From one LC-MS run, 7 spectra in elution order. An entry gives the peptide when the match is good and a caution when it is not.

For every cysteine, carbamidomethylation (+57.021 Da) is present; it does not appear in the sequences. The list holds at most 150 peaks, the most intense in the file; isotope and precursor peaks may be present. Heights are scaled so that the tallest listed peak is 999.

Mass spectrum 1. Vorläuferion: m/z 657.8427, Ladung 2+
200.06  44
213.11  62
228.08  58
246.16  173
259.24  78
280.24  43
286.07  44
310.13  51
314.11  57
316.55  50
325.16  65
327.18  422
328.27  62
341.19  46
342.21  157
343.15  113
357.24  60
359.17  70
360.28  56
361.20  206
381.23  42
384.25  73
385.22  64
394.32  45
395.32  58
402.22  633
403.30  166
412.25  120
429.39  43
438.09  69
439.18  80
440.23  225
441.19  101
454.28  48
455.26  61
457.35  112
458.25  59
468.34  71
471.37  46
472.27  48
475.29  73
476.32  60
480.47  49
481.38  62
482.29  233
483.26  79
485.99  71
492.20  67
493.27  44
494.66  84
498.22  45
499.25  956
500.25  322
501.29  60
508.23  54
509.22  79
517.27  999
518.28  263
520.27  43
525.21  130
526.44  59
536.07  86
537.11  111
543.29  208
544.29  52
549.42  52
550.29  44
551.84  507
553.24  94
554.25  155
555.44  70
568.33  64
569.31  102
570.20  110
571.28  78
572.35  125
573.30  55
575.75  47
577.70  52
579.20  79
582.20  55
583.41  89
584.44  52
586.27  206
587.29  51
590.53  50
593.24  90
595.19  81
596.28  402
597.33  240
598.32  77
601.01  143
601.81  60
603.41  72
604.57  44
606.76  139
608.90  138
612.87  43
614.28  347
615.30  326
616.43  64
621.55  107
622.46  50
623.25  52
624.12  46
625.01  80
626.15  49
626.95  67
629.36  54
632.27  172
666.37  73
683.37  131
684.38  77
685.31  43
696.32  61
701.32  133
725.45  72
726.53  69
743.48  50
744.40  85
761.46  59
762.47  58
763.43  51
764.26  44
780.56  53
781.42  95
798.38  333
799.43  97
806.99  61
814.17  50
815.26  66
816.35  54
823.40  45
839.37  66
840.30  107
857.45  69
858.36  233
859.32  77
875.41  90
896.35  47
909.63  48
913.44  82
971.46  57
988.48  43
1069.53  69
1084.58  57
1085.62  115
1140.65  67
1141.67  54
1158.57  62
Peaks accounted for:
213.11  b_2
228.08  y_2-H2O
246.16  y_2
310.13  b_3-NH3
327.18  b_3
384.25  y_3-H2O
402.22  y_3
403.30  y_3 isotope
412.25  a_4
440.23  b_4
494.66  y_8^2
499.25  y_4-H2O
500.25  y_4-H2O isotope
517.27  y_4
518.28  y_4 isotope
551.84  y_9^2
554.25  b_5
555.44  b_5 isotope
632.27  y_5
666.37  b_6-NH3
683.37  b_6
781.42  b_7-NH3
798.38  b_7
799.43  b_7 isotope
858.36  y_7-NH3
859.32  y_7-NH3 isotope
875.41  y_7
896.35  b_8-NH3
913.44  b_8
971.46  y_8-NH3
988.48  y_8
1069.53  b_9
ID: LVNINEN(deam)DRAR (confidence 0.99)
Molecular formula: C53H91N19O20
Calculated monoisotopic mass: 1313.6688 Da
Mass error: +1.6 ppm
Share of listed intensity explained: 42%
Precursor neutral mass: 1313.671 Da
Residues whose order the peaks leave open: L1-V2, A10-R11

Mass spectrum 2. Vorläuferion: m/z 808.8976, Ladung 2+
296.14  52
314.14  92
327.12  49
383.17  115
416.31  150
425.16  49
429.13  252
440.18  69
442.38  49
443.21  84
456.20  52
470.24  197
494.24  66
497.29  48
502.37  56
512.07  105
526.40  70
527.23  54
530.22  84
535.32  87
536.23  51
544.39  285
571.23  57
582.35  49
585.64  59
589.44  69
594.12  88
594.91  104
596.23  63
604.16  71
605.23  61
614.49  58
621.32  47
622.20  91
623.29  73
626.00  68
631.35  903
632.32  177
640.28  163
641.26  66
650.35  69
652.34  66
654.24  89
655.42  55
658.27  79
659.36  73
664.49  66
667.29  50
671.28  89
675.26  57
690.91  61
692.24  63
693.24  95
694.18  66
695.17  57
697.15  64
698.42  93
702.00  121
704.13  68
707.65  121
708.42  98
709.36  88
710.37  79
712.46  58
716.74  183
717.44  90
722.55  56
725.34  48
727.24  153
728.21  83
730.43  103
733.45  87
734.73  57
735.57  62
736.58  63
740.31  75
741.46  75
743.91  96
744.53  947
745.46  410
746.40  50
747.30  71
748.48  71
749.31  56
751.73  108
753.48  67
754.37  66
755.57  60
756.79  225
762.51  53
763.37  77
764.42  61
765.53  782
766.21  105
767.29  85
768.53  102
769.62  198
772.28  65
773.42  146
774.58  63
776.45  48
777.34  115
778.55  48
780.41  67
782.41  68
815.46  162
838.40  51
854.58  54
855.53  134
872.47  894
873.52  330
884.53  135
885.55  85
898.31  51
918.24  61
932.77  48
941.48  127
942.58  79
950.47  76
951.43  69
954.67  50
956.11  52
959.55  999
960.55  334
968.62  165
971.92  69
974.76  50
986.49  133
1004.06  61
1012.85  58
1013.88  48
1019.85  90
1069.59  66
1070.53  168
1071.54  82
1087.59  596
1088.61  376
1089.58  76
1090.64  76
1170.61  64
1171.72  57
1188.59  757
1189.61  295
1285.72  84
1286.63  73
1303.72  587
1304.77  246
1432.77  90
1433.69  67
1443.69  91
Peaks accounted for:
296.14  b_3-H2O
314.14  b_3
416.31  y_3
429.13  b_4
530.22  b_5
544.39  y_4
594.91  y_11^2
631.35  y_5
632.32  y_5 isotope
640.28  b_6-H2O
658.27  b_6
727.24  b_7-H2O
728.21  b_7-H2O isotope
744.53  y_6
745.46  y_6 isotope
765.53  y_14^2
815.46  y_7
854.58  y_8-H2O
855.53  y_8-NH3
872.47  y_8
873.52  y_8 isotope
941.48  y_9-H2O
959.55  y_9
960.55  y_9 isotope
986.49  b_10
1069.59  y_10-H2O
1070.53  y_10-NH3
1071.54  y_10-NH3 isotope
1087.59  y_10
1088.61  y_10 isotope
1170.61  y_11-H2O
1171.72  y_11-H2O isotope
1188.59  y_11
1189.61  y_11 isotope
1303.72  y_12
1304.77  y_12 isotope
1432.77  y_13
1433.69  y_13 isotope
ID: SPEN(deam)TQSGALSQQIR (confidence 0.98)
Molecular formula: C65H109N21O27
Calculated monoisotopic mass: 1615.7802 Da
Mass error: +0.3 ppm
Share of listed intensity explained: 57%
Precursor neutral mass: 1615.781 Da
Residues whose order the peaks leave open: Q13-R15

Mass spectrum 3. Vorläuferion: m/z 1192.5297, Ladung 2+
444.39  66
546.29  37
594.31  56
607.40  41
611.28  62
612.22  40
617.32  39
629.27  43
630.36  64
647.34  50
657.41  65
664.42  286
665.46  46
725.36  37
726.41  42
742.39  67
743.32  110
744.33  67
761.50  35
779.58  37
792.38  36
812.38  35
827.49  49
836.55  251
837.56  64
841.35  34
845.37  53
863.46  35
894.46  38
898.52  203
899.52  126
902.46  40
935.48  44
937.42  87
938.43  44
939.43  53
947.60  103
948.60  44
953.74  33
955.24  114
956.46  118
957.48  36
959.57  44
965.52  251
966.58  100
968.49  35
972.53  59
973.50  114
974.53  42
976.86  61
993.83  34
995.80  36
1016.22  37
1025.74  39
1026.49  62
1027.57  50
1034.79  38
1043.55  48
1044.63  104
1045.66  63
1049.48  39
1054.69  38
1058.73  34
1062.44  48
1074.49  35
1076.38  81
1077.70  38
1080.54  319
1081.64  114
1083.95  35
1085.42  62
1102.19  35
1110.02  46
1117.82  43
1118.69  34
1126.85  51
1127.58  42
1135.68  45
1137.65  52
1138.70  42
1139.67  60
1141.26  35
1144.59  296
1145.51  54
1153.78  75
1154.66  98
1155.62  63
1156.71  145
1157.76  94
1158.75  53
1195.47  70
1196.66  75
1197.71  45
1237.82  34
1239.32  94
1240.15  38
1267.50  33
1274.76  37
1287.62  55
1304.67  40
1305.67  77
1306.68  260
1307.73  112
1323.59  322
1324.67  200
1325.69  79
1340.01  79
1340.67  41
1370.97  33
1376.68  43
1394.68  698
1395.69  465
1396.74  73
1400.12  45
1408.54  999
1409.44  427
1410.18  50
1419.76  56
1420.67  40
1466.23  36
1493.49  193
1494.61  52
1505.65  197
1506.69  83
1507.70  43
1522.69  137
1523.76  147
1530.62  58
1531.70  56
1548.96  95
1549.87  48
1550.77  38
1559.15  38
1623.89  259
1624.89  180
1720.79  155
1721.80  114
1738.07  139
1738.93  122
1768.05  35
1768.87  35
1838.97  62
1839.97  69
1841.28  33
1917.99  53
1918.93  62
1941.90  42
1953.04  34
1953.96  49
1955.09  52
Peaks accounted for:
444.39  y_4
546.29  b_5
607.40  y_5
629.27  b_6-H2O
630.36  b_6-NH3
664.42  y_6
665.46  y_6 isotope
743.32  b_7-H2O
779.58  y_7
836.55  y_8
837.56  y_8 isotope
845.37  b_8-NH3
947.60  y_9-H2O
948.60  y_9-H2O isotope
965.52  y_9
966.58  y_9 isotope
973.50  b_9-NH3
974.53  b_9-NH3 isotope
1043.55  b_10-H2O
1080.54  y_10
1081.64  y_10 isotope
1287.62  b_12-NH3
1304.67  b_12
1305.67  y_12-H2O
1306.68  y_12-NH3
1307.73  y_12-NH3 isotope
1323.59  y_12
1324.67  y_12 isotope
1376.68  y_13-H2O
1394.68  y_13
1395.69  y_13 isotope
1505.65  y_14-NH3
1506.69  y_14-NH3 isotope
1522.69  y_14
1523.76  y_14 isotope
1530.62  b_14-H2O
1623.89  y_15
1624.89  y_15 isotope
1720.79  y_16-NH3 or b_16
ID: NTTN(deam)NTNTQAQDDEGDGYLALK (confidence 0.50); NTTNNTN(deam)TQAQDDEGDGYLALK (confidence 0.20); NTTNN(deam)TNTQAQDDEGDGYLALK (confidence 0.15); N(deam)TTNNTNTQAQDDEGDGYLALK (confidence 0.05)
Precursor neutral mass: 2383.045 Da

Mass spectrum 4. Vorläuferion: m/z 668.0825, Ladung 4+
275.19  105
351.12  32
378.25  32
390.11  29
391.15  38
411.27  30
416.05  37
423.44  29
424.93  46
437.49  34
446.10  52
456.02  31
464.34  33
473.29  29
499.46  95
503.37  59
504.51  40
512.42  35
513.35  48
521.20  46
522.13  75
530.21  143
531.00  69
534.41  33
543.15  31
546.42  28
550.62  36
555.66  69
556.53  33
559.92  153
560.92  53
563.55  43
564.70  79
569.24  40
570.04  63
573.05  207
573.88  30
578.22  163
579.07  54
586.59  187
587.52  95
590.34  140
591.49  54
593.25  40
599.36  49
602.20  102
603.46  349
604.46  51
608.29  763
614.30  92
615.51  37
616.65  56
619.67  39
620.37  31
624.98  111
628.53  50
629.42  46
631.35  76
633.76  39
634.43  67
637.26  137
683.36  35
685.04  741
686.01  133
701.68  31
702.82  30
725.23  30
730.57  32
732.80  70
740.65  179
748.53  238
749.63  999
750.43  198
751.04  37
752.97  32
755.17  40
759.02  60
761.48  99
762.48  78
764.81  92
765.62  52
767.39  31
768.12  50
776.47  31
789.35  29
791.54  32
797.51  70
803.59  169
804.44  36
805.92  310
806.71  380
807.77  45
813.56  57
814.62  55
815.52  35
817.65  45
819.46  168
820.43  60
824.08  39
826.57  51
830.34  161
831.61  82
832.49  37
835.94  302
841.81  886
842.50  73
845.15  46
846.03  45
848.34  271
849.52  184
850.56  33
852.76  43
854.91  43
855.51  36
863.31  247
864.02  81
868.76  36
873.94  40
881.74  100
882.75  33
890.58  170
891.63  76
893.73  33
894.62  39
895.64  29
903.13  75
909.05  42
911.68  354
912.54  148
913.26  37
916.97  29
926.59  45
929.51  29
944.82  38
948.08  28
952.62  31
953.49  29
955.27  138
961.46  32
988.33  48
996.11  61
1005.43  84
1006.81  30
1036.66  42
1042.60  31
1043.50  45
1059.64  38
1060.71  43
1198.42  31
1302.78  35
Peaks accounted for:
275.19  y_2
378.25  b_3
530.21  b_9^2
534.41  b_4
559.92  y_11^2
590.34  y_5
591.49  y_5 isotope
603.46  y_12^2
608.29  y_17^3
637.26  y_18^3
685.04  y_13^2
740.65  y_14-H2O^2
748.53  y_7
749.63  y_14^2
761.48  b_6
764.81  y_21^3
805.92  y_15^2
819.46  y_8
820.43  y_8 isotope
830.34  b_7-H2O
841.81  y_23^3 or b_23^3
848.34  b_7
849.52  b_7 isotope
863.31  y_16^2
890.58  y_9 or b_15^2
911.68  y_17^2
955.27  y_18^2
1005.43  y_10 or b_18^2
ID: FN(deam)DRLNSPNLEYSLDAASASLDKK (confidence 0.55); FNDRLN(deam)SPNLEYSLDAASASLDKK (confidence 0.40)
Precursor neutral mass: 2668.301 Da

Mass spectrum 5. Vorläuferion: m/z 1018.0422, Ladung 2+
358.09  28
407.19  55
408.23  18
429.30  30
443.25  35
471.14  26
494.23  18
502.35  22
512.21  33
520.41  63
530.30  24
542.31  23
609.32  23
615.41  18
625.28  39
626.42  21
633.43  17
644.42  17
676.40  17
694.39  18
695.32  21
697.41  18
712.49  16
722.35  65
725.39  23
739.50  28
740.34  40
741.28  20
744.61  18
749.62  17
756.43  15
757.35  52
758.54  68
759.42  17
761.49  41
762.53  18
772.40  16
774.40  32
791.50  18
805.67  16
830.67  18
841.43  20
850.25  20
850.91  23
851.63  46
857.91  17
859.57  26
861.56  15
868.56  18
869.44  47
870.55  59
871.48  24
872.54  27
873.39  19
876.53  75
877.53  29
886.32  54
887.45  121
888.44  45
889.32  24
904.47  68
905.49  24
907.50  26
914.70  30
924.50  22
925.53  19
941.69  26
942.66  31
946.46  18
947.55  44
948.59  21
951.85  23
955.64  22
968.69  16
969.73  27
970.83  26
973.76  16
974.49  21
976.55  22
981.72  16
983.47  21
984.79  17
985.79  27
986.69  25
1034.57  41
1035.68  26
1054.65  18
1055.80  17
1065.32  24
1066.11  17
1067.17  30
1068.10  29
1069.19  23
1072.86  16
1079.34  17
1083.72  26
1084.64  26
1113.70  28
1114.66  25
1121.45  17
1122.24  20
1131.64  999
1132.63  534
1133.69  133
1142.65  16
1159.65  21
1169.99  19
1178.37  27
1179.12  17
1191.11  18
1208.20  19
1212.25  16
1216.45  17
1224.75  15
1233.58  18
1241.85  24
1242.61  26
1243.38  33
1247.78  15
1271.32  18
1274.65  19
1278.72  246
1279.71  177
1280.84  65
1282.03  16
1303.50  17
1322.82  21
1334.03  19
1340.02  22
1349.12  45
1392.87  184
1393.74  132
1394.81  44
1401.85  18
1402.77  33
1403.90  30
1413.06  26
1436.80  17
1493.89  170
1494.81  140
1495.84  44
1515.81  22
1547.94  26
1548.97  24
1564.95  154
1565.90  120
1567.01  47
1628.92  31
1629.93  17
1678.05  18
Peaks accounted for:
358.09  b_3
407.19  y_3
408.23  y_3 isotope
443.25  a_4
502.35  y_4-H2O
520.41  y_4
542.31  b_5
625.28  b_6-H2O
740.34  b_7-NH3
741.28  b_7-NH3 isotope
757.35  b_7
761.49  y_6
762.53  y_6 isotope
859.57  y_7-NH3
887.45  b_8-NH3
888.44  b_8-NH3 isotope
904.47  b_8
905.49  b_8 isotope
947.55  y_8
948.59  y_8 isotope
983.47  b_9-H2O
1034.57  y_9
1035.68  y_9 isotope
1113.70  y_10-H2O
1131.64  y_10
1132.63  y_10 isotope
1159.65  b_11
1278.72  y_11
1279.71  y_11 isotope
1392.87  y_12
1393.74  y_12 isotope
1402.77  b_13
1403.90  b_13 isotope
1493.89  y_13
1494.81  y_13 isotope
1515.81  b_14
1564.95  y_14
1565.90  y_14 isotope
1628.92  b_15
1629.93  b_15 isotope
ID: LN(deam)EIATNFPSADQIIFLK (confidence 0.95)
Molecular formula: C94H147N21O29
Calculated monoisotopic mass: 2034.0674 Da
Mass error: +1.2 ppm
Share of listed intensity explained: 58%
Precursor neutral mass: 2034.070 Da
Residues whose order the peaks leave open: L1-E3, F16-K18

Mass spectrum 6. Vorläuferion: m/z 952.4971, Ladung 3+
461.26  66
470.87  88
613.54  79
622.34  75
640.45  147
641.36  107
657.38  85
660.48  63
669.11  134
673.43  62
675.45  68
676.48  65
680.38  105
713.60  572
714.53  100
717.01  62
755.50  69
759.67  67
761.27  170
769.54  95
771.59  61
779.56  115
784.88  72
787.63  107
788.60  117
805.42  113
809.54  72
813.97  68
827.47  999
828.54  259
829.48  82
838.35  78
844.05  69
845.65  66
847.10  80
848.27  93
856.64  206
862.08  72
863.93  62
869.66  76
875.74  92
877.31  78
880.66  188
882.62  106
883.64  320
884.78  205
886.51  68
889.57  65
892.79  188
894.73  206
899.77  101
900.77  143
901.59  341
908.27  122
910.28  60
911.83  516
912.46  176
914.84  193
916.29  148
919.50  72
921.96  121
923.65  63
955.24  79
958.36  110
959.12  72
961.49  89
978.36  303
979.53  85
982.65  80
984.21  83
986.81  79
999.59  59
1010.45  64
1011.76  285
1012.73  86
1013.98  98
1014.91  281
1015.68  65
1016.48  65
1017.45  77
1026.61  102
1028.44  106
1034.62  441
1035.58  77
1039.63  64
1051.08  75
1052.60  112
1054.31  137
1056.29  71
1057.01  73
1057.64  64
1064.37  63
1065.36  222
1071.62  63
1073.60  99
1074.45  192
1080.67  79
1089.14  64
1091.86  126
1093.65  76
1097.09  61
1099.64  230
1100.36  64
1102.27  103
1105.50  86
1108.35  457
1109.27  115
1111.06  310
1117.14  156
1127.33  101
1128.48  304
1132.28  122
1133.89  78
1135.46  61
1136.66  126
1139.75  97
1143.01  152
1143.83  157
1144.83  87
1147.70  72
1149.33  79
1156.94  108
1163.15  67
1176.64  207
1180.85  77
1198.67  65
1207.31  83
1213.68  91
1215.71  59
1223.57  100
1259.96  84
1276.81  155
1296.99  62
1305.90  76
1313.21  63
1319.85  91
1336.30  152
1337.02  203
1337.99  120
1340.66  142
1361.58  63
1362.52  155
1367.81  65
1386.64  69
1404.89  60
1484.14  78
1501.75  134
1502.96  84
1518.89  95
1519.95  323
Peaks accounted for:
640.45  b_6
669.11  y_12^2
713.60  y_6
714.53  y_6 isotope
769.54  b_7-H2O
787.63  b_7
827.47  y_7
828.54  y_7 isotope
856.64  y_15^2
882.62  b_8-H2O
883.64  b_8-NH3
884.78  b_8-NH3 isotope
900.77  b_8
958.36  b_17^2
978.36  y_17^2
1011.76  y_9
1012.73  y_9 isotope
1014.91  b_18^2
1034.62  y_18^2
1108.35  y_19^2
1111.06  y_10 or b_20-H2O^2
1143.83  b_10
1144.83  b_10 isotope
1337.02  y_12
1337.99  y_12 isotope
1518.89  b_13
ID: NSPDIIFLGWNNFPEVAINPQEIAR with an M+1 precursor (confidence 0.75); NSPDIIFLGWN(deam)NFPEVAINPQEIAR (confidence 0.05)
Precursor neutral mass: 2854.469 Da (M+1 peak)

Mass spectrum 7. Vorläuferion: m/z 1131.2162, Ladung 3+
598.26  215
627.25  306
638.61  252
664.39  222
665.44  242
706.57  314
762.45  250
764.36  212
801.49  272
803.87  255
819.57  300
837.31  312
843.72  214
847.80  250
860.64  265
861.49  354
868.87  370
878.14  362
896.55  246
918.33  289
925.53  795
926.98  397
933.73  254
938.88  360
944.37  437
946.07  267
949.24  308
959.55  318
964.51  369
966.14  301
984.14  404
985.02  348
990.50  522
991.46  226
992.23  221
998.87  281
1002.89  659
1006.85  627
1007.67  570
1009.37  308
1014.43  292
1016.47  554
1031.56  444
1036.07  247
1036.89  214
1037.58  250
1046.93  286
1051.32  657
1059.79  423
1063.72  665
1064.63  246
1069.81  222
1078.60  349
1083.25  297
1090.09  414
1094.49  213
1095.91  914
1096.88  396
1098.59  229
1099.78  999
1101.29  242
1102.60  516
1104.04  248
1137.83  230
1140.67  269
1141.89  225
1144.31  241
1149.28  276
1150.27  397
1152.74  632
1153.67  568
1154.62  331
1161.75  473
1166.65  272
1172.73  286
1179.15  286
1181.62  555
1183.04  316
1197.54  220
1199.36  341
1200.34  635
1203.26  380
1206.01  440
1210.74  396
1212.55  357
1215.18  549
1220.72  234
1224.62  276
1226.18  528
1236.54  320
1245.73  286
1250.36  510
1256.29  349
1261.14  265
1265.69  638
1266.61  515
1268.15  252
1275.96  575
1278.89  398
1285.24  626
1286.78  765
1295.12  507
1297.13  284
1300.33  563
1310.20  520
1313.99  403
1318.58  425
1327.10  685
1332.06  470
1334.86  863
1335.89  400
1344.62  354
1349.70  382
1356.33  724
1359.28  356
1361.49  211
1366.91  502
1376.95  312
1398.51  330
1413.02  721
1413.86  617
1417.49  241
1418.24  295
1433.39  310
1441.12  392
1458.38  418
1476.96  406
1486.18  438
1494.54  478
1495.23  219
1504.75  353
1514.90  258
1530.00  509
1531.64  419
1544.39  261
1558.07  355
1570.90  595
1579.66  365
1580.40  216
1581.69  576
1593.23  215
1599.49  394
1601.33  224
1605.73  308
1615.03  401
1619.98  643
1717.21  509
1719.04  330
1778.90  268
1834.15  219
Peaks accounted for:
664.39  y_6-H2O
868.87  b_14^2
925.53  b_15^2
1063.72  b_17^2
1206.01  b_20^2
1278.89  y_22^2
1327.10  y_23^2
1579.66  b_27^2
1605.73  b_13
ID: SYNFINPDKPHYEMLEFLGDSVIN(deam)YAVSK (confidence 0.75); SYNFINPDKPHYEMLEFLGDSVINYAVSK with an M+1 precursor (confidence 0.10)
Precursor neutral mass: 3390.627 Da

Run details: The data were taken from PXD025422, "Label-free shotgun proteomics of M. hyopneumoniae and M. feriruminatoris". Species listed for the study: Mesomycoplasma hyopneumoniae 232 and Mycoplasma feriruminatoris. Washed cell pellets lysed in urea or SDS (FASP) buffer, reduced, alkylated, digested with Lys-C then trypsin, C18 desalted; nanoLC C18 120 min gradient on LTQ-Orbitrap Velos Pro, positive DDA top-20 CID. Experimental condition: strain: 232; material: cells; medium: Hayflick medium without glucose with 0.5% sodium pyruvate; time: 48 h growth. The digest was prepared with trypsin. Mass spectrometer: LTQ Orbitrap Velos. Fragmentation method: CID. The fragment scans are low resolution (about ±0.5 m/z).